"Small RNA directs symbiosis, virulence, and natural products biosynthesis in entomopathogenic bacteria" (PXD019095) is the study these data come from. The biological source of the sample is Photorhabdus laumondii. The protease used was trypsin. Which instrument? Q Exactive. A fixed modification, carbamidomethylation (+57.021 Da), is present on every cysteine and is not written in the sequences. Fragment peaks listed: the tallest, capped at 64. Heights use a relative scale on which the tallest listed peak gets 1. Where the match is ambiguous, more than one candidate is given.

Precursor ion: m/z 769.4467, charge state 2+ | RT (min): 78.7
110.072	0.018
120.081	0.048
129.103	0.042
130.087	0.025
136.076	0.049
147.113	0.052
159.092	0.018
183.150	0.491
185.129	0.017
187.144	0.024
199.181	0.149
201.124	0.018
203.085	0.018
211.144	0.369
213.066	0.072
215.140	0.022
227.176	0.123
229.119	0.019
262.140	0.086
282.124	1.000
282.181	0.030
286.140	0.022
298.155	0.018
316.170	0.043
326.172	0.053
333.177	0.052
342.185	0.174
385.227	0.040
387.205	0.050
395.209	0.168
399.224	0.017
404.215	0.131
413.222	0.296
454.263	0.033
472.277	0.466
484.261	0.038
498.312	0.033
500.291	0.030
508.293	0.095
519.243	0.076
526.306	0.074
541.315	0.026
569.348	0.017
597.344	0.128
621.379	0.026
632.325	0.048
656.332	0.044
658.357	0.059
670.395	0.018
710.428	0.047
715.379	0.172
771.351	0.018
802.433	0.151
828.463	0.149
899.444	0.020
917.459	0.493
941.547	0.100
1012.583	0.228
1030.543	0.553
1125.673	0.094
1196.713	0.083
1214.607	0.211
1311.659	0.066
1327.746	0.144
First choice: PIMAIAILGWPIDK - 0.99
Intensity explained: 56%
Backbone bonds with an ion: 11 of 13
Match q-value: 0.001
Neutral mass: 1536.879 Da
Annotation:
mz,ion
147.11,y1 +K
262.14,y2 +D
472.28,y4 +PI
658.36,y5 +W
715.38,y6 +G
828.46,y7 +L
941.55,y8 +I
1012.58,y9 +A
1125.67,y10 +I
1196.71,y11 +A
1327.75,y12 +M
211.14,b2 +PI
342.19,b3 +M
413.22,b4 +A
526.31,b5 +I
597.34,b6 +A
710.43,b7 +I
129.10,y1-H2O
130.09,y1-NH3
454.26,y4-H2O
395.21,b4-H2O
508.29,b5-H2O
183.15,a2
385.23,a4
498.31,a5
569.35,a6
185.13,internal AI
199.18,internal IL-CO
201.12,internal ID-CO
203.09,internal MA
227.18,internal IL
229.12,internal ID
316.17,internal IMA
326.17,internal PID
387.21,internal MAIA
159.09,Imm-W